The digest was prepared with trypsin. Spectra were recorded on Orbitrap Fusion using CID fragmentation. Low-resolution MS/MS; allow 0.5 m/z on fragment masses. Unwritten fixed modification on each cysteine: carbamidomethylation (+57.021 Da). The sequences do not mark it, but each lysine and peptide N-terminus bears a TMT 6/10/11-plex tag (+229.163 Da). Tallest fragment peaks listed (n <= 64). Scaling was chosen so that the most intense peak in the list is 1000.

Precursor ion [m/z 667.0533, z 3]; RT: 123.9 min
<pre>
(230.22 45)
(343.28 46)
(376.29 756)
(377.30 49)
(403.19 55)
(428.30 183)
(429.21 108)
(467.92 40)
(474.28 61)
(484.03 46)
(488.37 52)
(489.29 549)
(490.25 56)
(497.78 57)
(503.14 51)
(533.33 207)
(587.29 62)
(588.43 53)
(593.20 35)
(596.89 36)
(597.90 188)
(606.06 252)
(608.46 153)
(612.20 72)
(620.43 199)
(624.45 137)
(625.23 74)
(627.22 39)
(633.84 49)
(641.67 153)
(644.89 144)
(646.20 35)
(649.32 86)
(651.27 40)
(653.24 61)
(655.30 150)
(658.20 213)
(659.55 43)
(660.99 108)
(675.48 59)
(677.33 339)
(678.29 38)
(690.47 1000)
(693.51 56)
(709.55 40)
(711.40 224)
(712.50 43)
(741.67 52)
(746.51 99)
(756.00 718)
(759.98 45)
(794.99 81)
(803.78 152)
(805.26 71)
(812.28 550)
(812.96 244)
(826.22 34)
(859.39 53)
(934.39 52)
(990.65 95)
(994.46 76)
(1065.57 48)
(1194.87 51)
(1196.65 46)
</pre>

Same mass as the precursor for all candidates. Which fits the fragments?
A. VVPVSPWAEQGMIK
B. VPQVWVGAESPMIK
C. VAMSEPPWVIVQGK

A.

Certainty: confident, 99%
Peak annotations: b11 2+ = 690.47 | y1 = 376.29 | b12 2+ = 756.00 | b13 2+ = 812.28 | y2 = 489.29 | y4 = 677.33 | b5 = 711.40 | b8 2+ = 533.33 | y3 = 620.43 | b9 2+ = 597.90 | b2 = 428.30 | y9 2+ = 644.89 | b4 = 624.45 | precursor-H2O 3+ = 660.99 | b7 = 994.46 | b7 2+ = 497.78 | y2 iso1 = 490.25 | b5-H2O = 693.51 | y5 2+ = 403.19 | y6 = 934.39 | y1 iso1 = 377.30 | b8 = 1065.57 | b5 iso1 = 712.50 | y6 2+ = 467.92 | y4 iso1 = 678.29